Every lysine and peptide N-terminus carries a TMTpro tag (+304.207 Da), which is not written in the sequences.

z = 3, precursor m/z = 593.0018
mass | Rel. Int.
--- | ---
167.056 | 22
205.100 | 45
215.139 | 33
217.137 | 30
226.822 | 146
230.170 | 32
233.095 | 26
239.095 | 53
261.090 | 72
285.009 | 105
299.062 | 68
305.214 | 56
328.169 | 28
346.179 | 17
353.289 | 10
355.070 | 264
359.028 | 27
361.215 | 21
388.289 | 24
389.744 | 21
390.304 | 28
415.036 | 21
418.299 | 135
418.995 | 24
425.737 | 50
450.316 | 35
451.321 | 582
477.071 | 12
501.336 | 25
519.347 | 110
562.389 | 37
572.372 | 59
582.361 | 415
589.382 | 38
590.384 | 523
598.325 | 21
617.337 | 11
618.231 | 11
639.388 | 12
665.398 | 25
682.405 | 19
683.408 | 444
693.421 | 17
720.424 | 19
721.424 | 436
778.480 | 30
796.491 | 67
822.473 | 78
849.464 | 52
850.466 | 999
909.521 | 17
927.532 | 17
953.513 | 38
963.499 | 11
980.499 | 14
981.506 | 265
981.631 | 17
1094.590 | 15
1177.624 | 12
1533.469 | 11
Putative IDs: {"ITAMEMLTMK": "99%"}
Modified residues: only the fixed ones | Precursor mass error: -0.5 ppm | Backbone bonds with an ion: 9 of 9 | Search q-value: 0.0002 | Order taken from the database: none
What each peak is:
451.321 y1
582.361 y2
683.408 y3
796.491 y4
927.532 y5
418.299 b1
519.347 b2
590.384 b3
721.424 b4
850.466 b5
981.506 b6
1094.590 b7
665.398 y3-H2O
778.480 y4-H2O
389.744 y4-H2O^2
909.521 y5-H2O
501.336 b2-H2O
572.372 b3-H2O
963.499 b6-H2O
1177.624 b8-H2O
390.304 a1
562.389 a3
822.473 a5
953.513 a6
205.100 int TM-CO
215.139 int LT
233.095 int TM
261.090 int ME
328.169 int MLT-H2O
346.179 int MLT
305.214 whole tag

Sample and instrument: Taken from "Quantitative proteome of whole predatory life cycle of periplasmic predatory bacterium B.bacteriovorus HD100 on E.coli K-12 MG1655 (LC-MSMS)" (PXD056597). Sample organism: Bdellovibrio bacteriovorus HD100. Sample details: strain: HD100 and K-12 MG1655; material: cell pellet; genotype: wild type; medium: Ca/HEPES buffer. Protease for the digest: trypsin. The instrument was Orbitrap Fusion Lumos.